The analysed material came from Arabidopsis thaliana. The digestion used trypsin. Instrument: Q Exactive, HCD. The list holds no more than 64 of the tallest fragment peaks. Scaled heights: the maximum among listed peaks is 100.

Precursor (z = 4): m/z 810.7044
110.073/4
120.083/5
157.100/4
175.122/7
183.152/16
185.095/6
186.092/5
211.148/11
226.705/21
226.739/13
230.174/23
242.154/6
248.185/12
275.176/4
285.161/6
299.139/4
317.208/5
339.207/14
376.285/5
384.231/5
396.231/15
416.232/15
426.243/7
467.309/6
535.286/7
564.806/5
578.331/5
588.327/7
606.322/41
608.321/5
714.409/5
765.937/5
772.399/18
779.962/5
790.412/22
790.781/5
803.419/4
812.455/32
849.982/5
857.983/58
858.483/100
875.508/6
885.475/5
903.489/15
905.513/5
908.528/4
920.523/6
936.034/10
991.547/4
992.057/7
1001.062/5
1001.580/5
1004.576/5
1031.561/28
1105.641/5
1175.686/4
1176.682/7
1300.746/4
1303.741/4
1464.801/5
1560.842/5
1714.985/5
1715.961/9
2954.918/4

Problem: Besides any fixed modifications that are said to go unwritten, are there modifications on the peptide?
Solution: Yes. What should be reported: a TMT 6/10/11-plex tag on the N-terminus and a TMT 6/10/11-plex tag on K24.

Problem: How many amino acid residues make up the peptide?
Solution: The peptide is 28 residues long.

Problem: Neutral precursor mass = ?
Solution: 3238.788 Da [(m/z − 1.00728) × 4].

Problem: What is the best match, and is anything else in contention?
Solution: (tmt)-SMSAPSLQPLQGVPSGGLQSSEVK(tmt)PSGR
Confidence in the match: confident

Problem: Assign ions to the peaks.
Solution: 175.122 -> y1, 230.174 -> whole tag, 285.161 -> QGV internal, 299.139 -> PSGG internal, 317.208 -> b1, 339.207 -> LQP internal, 396.231 -> PLQG internal, 416.232 -> y4, 426.243 -> PSLQ internal, 535.286 -> b3, 578.331 -> a4, 606.322 -> b4, 765.937 -> y13²⁺, 772.399 -> b6-H2O, 790.412 -> b6, 857.983 -> y15²⁺, 858.483 -> y15²⁺ isotope, 875.508 -> a7, 885.475 -> b7-H2O, 903.489 -> b7, 936.034 -> y17²⁺, 991.547 -> y18-NH3²⁺, 992.057 -> y18-NH3²⁺ isotope, 1031.561 -> b8, 1175.686 -> y9, 1303.741 -> y10, 1714.985 -> y15, 1715.961 -> y15 isotope

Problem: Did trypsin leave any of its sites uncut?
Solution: Count: 0.

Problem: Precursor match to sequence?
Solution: That is an error of +15.4 ppm, since the calculated m/z is 810.6919.